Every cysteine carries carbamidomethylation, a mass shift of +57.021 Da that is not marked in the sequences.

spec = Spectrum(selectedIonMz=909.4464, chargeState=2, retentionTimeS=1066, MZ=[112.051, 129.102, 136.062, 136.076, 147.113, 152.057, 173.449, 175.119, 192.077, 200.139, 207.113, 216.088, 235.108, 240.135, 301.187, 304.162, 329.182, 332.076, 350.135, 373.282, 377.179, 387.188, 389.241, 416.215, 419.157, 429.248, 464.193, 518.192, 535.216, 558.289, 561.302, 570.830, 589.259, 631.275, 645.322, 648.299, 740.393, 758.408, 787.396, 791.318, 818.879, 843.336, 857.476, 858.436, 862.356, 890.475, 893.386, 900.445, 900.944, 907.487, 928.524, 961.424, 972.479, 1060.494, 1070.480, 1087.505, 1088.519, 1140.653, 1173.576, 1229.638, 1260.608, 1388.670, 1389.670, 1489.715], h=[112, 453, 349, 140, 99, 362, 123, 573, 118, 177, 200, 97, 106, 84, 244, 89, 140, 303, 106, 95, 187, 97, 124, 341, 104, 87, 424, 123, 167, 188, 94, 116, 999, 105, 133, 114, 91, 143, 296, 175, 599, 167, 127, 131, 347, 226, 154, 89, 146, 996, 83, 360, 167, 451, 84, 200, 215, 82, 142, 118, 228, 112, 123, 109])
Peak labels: 175.119: y1+, 200.139: b2+, 301.187: a3+, 329.182: b3+, 377.179: y3+, 416.215: int KETG, 558.289: b6+, 589.259: y5+, 645.322: b7+, 740.393: b8-H2O+, 758.408: b8+, 791.318: y7+, 857.476: b9+, 862.356: y8+, 900.445: parent-H2O++, 900.944: parent-NH3++, 961.424: y9+, 1060.494: y10+, 1173.576: y11+, 1229.638: b13+, 1260.608: y12+, 1388.670: y14+, 1389.670: y14+ M+1, 1489.715: y15+
Matches:
1) AKETGASIVVASDPDSDR - secure, 99%
Formula: C74H124N22O31 | Monoisotopic mass: 1816.8803 Da | Matched intensity: 42% | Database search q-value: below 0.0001

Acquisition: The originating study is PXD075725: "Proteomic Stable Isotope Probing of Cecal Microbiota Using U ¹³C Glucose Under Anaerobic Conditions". Protein digestion was performed with trypsin. Fragmentation by HCD; spectra measured on Orbitrap Fusion Lumos.